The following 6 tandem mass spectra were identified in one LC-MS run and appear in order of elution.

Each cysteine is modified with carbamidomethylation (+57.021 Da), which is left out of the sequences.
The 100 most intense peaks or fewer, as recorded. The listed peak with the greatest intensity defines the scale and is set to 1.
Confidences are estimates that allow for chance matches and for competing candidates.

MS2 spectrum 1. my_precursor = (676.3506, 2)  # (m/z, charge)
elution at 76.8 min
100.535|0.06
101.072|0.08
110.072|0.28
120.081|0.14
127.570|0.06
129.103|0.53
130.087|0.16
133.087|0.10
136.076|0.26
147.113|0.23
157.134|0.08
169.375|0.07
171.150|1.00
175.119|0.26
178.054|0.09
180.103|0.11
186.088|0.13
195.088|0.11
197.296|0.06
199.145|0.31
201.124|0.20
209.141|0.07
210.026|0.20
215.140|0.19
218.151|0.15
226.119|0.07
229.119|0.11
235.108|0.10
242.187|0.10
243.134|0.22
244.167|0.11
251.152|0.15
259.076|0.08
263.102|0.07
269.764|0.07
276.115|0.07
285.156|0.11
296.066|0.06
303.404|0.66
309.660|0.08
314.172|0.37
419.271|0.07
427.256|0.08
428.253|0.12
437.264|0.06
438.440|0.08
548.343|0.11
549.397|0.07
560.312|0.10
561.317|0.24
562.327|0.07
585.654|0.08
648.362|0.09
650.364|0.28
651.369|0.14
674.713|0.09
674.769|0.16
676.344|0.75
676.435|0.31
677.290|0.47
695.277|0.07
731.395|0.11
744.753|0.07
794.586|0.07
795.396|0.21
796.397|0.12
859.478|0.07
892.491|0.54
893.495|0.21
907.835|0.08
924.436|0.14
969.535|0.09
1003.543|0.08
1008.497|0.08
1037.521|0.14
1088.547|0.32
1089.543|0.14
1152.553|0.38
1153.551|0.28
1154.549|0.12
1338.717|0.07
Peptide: VVDLEM(ox)ETTVAK with an M+1 precursor
P(correct): 0.99
Not ruled out: none close
Modifications: oxidation on M6 | Formula: C57H99N13O22S | Calculated monoisotopic mass: 1349.6748 Da | Share of listed intensity explained: 36% | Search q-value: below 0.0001 | Observed mass: 1350.687 Da (M+1 peak)
What each peak is: 129.103 (y1-H2O); 130.087 (y1-NH3); 147.113 (y1); 171.150 (a2); 199.145 (b2); 201.124 (y2-NH3); 218.151 (y2); 314.172 (b3); 427.256 (b4); 648.362 (y6); 731.395 (y7-CH4SO); 795.396 (y7); 796.397 (y7 M+1); 924.436 (y8); 1037.521 (y9); 1088.547 (y10-CH4SO); 1089.543 (y10-CH4SO M+1); 1152.553 (y10); 1153.551 (y10 M+1); 1154.549 (y10 M+2)

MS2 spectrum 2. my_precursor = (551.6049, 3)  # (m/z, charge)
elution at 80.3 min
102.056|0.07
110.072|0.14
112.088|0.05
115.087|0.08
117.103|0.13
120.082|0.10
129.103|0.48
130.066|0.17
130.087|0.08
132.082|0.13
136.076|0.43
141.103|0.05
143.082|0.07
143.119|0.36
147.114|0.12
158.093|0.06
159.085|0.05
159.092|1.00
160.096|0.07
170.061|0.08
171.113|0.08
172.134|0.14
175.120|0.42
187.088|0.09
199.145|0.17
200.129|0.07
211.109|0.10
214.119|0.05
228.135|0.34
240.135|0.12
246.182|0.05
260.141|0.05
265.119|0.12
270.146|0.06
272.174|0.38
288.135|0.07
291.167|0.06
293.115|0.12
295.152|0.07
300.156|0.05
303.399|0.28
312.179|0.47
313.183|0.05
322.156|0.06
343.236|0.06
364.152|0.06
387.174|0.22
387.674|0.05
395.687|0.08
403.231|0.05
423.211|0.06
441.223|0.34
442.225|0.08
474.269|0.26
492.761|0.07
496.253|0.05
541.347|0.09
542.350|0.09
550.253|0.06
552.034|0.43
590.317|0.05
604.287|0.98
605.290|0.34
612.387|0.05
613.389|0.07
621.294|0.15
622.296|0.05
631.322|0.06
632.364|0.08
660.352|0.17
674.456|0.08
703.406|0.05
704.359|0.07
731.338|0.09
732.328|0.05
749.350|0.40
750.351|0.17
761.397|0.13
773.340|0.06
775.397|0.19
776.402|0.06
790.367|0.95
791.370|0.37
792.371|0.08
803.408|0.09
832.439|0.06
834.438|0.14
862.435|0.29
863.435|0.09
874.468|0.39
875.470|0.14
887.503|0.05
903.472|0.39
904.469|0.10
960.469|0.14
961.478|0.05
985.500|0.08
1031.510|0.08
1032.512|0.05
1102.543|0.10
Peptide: KEYEAAGIWYEHR with an M+1 precursor
P(correct): 0.99
Not ruled out: none close
Modifications: none | Formula: C76H106N20O22 | Calculated monoisotopic mass: 1650.7791 Da | Share of listed intensity explained: 58% | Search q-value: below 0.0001 | Observed mass: 1651.793 Da (M+1 peak)
What each peak is: 102.056 (immonium E); 110.072 (immonium H); 112.088 (immonium R-NH3); 115.087 (internal-AA-CO); 136.076 (immonium Y); 143.082 (internal-AA); 143.119 (internal-GI-CO); 158.093 (y1-NH3); 159.092 (immonium W); 160.096 (immonium W M+1); 171.113 (internal-GI); 175.120 (y1); 211.109 (b3++); 240.135 (b2-H2O); 265.119 (internal-EY-CO); 293.115 (internal-EY); 295.152 (y2-NH3); 312.179 (y2); 313.183 (y2 M+1); 364.152 (internal-YEA); 387.174 (y5-NH3++); 387.674 (y5-NH3++ M+1); 395.687 (y5++); 423.211 (y3-H2O); 441.223 (y3); 442.225 (y3 M+1); 604.287 (y4); 605.290 (y4 M+1); 621.294 (b5); 622.296 (b5 M+1); 731.338 (b7-H2O); 732.328 (b7-NH3); 749.350 (b7); 750.351 (b7 M+1); 773.340 (y5-NH3); 790.367 (y5); 791.370 (y5 M+1); 792.371 (y5 M+2); 834.438 (a8); 862.435 (b8); 863.435 (b8 M+1); 960.469 (y7); 961.478 (y7 M+1); 1031.510 (y8); 1032.512 (y8 M+1); 1102.543 (y9)

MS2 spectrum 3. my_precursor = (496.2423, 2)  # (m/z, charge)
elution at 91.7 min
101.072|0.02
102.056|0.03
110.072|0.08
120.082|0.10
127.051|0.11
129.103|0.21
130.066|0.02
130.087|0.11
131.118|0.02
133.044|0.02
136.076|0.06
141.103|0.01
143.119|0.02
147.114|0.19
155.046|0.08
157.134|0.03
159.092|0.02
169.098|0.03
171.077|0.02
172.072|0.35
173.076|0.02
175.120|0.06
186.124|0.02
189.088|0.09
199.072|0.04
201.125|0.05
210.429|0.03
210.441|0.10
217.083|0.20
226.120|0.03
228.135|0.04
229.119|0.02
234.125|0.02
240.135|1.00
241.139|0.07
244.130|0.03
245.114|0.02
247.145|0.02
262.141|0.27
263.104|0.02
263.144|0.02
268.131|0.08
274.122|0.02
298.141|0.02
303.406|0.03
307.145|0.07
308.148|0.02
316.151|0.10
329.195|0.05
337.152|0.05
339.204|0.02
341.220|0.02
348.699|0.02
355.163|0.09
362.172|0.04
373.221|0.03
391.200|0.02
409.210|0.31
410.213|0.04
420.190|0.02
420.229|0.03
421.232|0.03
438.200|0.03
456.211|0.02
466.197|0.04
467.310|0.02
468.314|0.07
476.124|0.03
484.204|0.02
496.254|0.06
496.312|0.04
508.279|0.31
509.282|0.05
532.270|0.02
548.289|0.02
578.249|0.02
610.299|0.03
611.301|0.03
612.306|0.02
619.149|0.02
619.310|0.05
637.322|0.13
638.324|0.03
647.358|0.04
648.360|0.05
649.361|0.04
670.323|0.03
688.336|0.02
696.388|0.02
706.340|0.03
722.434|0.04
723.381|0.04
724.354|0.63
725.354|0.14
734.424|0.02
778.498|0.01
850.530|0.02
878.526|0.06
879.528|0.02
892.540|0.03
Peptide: D(-h2o)GISEVFDK
P(correct): 0.90
Not ruled out: none close
Modifications: dehydration on D1 | Formula: C44H66N10O16 | Calculated monoisotopic mass: 990.4658 Da | Precursor mass error: +4.3 ppm | Share of listed intensity explained: 69% | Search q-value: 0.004 | Observed mass: 990.470 Da
What each peak is: 102.056 (immonium E); 120.082 (immonium F); 127.051 (a2); 129.103 (y1-H2O); 130.087 (y1-NH3); 147.114 (y1); 155.046 (b2); 189.088 (internal-SE-CO); 199.072 (internal-SE-H2O); 201.125 (internal-IS); 217.083 (internal-SE); 229.119 (internal-EV); 240.135 (a3); 241.139 (a3 M+1); 244.130 (y2-H2O); 245.114 (y2-NH3); 247.145 (internal-VF); 262.141 (y2); 263.104 (internal-FD); 263.144 (y2 M+1); 268.131 (b3); 298.141 (internal-SEV-H2O); 316.151 (internal-SEV); 337.152 (b4-H2O); 355.163 (b4); 362.172 (internal-VFD); 391.200 (y3-H2O); 409.210 (y3); 410.213 (y3 M+1); 456.211 (a5); 466.197 (b5-H2O); 484.204 (b5); 508.279 (y4); 509.282 (y4 M+1); 619.310 (y5-H2O); 637.322 (y5); 638.324 (y5 M+1); 706.340 (y6-H2O); 724.354 (y6); 725.354 (y6 M+1)

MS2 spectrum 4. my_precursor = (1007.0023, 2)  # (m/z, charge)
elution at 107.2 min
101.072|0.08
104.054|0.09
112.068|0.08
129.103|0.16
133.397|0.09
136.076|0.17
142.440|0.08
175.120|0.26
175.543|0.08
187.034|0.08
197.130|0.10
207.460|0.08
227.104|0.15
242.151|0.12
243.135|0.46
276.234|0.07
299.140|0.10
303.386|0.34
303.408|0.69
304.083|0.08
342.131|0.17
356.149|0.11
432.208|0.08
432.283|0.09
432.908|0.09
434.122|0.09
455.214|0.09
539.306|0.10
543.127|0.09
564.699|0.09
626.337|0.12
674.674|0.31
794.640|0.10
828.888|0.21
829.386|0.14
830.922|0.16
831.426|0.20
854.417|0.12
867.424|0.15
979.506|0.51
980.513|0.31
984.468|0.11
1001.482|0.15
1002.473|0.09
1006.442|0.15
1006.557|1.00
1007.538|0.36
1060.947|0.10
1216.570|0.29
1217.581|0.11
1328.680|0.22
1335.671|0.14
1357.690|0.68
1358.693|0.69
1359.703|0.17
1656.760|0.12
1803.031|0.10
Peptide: LELPEDVSQFGEEHQVR with an M+1 precursor
P(correct): 0.90
Not ruled out: none close
Modifications: none | Formula: C87H134N24O31 | Calculated monoisotopic mass: 2010.9647 Da | Share of listed intensity explained: 22% | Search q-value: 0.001 | Observed mass: 2011.990 Da (M+1 peak)
What each peak is: 101.072 (immonium Q); 175.120 (y1); 243.135 (b2); 342.131 (internal-PED); 455.214 (internal-LPED); 539.306 (y4); 828.888 (y14++); 829.386 (y14++ M+1); 854.417 (y7); 984.468 (y8-NH3); 1001.482 (y8); 1216.570 (y10); 1217.581 (y10 M+1); 1656.760 (y14)

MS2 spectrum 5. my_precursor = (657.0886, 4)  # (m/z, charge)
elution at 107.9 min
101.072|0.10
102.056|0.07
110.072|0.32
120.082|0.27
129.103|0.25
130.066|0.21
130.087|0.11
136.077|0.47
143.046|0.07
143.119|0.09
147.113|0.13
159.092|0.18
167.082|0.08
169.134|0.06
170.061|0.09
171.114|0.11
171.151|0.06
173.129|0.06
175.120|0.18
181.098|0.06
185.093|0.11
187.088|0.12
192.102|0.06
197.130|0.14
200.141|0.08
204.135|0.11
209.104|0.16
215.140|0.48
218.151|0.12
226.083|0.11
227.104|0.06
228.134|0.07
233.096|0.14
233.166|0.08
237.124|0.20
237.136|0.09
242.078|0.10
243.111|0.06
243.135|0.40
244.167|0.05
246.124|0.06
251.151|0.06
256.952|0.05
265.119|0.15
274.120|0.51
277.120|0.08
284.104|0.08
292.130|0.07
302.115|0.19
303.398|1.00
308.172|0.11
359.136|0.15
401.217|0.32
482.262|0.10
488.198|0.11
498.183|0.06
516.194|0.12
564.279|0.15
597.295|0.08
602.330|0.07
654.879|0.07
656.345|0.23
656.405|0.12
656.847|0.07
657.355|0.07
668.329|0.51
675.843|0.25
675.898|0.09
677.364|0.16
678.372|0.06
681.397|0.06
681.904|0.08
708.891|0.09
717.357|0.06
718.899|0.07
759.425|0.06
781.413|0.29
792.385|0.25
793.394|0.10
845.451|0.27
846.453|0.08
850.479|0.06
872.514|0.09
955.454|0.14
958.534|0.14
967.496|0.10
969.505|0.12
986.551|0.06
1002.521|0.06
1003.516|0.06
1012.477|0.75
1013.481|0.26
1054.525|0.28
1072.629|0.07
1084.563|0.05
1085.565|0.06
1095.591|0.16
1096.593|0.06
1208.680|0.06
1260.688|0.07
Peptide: IEYTYQNQFEVIHIKDNEALR with an M+2 precursor
P(correct): 0.85
Not ruled out: other [0.15]
Modifications: none | Formula: C118H179N31O37 | Calculated monoisotopic mass: 2622.3078 Da | Share of listed intensity explained: 22% | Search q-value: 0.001 | Observed mass: 2624.325 Da (M+2 peak)
What each peak is: 101.072 (immonium Q); 102.056 (immonium E); 110.072 (immonium H); 120.082 (immonium F); 136.077 (immonium Y); 175.120 (y1); 215.140 (a2); 243.135 (b2); 602.330 (y5); 717.357 (y6); 718.899 (y12++); 845.451 (y7); 846.453 (y7 M+1); 958.534 (y8); 1095.591 (y9); 1096.593 (y9 M+1); 1208.680 (y10)

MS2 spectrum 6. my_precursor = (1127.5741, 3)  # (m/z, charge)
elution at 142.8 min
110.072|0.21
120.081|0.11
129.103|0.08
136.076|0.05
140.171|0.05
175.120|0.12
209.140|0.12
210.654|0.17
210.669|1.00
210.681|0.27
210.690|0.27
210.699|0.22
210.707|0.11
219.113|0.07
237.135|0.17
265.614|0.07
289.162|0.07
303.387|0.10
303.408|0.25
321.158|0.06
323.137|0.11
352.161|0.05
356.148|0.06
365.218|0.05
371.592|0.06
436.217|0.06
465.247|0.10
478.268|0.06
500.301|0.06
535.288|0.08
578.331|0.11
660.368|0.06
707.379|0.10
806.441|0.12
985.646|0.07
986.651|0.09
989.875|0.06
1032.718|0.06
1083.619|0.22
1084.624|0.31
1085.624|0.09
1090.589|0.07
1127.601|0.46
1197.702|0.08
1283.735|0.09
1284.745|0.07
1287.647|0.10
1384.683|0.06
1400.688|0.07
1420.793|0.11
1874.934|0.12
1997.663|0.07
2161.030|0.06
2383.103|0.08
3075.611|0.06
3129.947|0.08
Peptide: HVDLLEVGCGSGAMSLSMLHSLPQVVATAIER with an M+3 precursor
P(correct): 0.90
Not ruled out: none close
Modifications: only the fixed ones | Formula: C144H241N41O46S3 | Calculated monoisotopic mass: 3376.6942 Da | Share of listed intensity explained: 30% | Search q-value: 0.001 | Observed mass: 3379.700 Da (M+3 peak)
What each peak is: 110.072 (immonium H); 175.120 (y1); 209.140 (a2); 237.135 (b2); 352.161 (b3); 465.247 (b4); 578.331 (b5); 660.368 (y6); 707.379 (b6); 806.441 (b7); 1083.619 (y10); 1084.624 (y10 M+1); 1085.624 (y10 M+2); 1283.735 (y12); 1284.745 (y12 M+1); 1400.688 (y27++); 1420.793 (y13)

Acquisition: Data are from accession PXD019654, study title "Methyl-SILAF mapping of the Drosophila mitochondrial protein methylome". Source species: Drosophila melanogaster. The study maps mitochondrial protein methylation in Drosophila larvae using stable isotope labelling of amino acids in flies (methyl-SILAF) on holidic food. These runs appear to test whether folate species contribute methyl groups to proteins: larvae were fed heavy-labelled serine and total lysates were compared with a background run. Proteins were digested with trypsin. For these spectra the fragmentation method was HCD.